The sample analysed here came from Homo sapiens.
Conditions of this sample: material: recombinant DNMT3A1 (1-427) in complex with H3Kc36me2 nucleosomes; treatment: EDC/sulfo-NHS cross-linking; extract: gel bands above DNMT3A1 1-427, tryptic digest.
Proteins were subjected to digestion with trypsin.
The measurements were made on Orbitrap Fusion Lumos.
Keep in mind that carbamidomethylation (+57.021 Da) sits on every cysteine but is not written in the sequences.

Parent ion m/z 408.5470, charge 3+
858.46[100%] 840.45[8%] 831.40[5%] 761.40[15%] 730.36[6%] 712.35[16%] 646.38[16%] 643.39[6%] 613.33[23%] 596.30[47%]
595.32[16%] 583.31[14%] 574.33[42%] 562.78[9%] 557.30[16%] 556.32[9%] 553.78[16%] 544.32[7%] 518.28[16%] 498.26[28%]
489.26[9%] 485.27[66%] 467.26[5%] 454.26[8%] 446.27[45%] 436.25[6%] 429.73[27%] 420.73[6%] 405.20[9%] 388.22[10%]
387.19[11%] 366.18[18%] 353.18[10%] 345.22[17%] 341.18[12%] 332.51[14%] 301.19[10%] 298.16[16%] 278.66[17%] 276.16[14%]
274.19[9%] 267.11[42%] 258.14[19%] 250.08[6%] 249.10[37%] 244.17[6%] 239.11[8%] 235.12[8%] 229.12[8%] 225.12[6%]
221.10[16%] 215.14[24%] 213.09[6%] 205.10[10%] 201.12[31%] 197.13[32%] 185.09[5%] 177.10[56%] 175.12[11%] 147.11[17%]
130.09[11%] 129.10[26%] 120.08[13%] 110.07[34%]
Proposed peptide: VEHPDKLEEK
Certainty: confident
Lower-ranked matches: none found
Mass error: -0.2 ppm | Explained intensity: 43% | Bond coverage: 9 of 9 | Protein: Maltose/maltodextrin-binding periplasmic protein (malE, P0AEX9) | Organism: Escherichia coli
Matched peaks: imm. H 110.07; y1-H2O+ 129.10; y1-NH3+ 130.09; y1+ 147.11; a2+ 201.12; b2+ 229.12; y2-H2O+ 258.14; y2+ 276.16; y8+++ 332.51; int(PDK) 341.18; b3+ 366.18; y3-H2O+ 387.19; y3+ 405.20; y7-H2O++ 420.73; y7++ 429.73; int(PDKL) 454.26; y8-H2O++ 489.26; y8++ 498.26; y4+ 518.28; y9-H2O++ 553.78; y9++ 562.78; int(PDKLE) 583.31; y5+ 646.38; int(PDKLEE) 712.35; y6+ 761.40; y7-H2O+ 840.45; y7+ 858.46